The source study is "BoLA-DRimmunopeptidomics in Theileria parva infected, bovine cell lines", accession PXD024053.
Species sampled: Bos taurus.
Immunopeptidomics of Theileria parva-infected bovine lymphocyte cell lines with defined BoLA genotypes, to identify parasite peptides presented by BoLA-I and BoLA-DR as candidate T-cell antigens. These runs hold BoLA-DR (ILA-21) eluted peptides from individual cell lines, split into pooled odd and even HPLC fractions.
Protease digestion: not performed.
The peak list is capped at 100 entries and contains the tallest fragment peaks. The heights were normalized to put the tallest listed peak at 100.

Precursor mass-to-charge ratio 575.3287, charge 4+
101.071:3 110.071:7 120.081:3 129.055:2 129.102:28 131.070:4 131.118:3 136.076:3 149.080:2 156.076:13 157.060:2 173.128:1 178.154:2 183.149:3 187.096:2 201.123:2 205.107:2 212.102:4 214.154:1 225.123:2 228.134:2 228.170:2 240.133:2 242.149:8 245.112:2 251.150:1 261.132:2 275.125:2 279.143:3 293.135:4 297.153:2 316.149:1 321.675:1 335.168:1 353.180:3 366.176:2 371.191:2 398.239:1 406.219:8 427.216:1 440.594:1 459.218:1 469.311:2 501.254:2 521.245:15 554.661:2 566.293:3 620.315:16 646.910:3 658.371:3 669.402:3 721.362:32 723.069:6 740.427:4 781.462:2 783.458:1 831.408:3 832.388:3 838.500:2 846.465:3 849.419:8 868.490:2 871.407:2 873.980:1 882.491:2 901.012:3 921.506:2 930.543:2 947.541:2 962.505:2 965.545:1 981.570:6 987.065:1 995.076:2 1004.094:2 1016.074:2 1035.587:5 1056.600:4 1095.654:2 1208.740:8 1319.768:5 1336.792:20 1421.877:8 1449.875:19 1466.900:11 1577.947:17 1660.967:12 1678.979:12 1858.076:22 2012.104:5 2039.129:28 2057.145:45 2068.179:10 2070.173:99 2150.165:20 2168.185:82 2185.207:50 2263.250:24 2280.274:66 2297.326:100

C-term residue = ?
It is histidine (H).

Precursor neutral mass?
With 1.00728 as the proton mass, (m/z − 1.00728) × 4 = 2297.286 Da.

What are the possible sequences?
* IQEKLQQLKVQIQTVDIHH, probability 0.99

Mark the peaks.
y18-17 at 2168.19, y18 at 2185.21, y17 at 2057.15, y6 at 721.36, y17-18 at 2039.13, b11 at 1336.79, b12 at 1449.88, b13 at 1577.95, y5 at 620.32, y4 at 521.25, y1 at 156.08, b14-18 at 1660.97, b14 at 1678.98, b2 at 242.15, b10 at 1208.74, y7 at 849.42, a12 at 1421.88, y3 at 406.22, immonium H at 110.07, b8 at 981.57, b11-17 at 1319.77, b6 at 740.43, y2 at 293.14, y7-17 at 832.39, immonium Q at 101.07, y3^3 at 136.08, y7-18 at 831.41, b3-18 at 353.18, int(QLKV) at 469.31, b7 at 868.49, b2-17 at 225.12, b3 at 371.19, int(DIH) at 366.18, y8 at 962.51, int(KV) at 228.17, y2-18 at 275.13, int(VQ) at 228.13, b17-17^2 at 995.08, int(TV) at 201.12, int(TV-28) at 173.13, int(IH) at 251.15, a2 at 214.15, int(TVD) at 316.15

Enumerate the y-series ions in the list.
y1, y2, y3, y4, y5, y6, y7, y8, y17 and y18.

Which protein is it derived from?
Apolipoprotein B (APOB, E1BNR0), residues 2253 to 2271.

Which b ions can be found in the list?
b2, b3, b6, b7, b8, b10, b11, b12, b13 and b14.

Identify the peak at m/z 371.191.
m/z 371.191 is b3: the first 3 residues (IQE), charge 1+.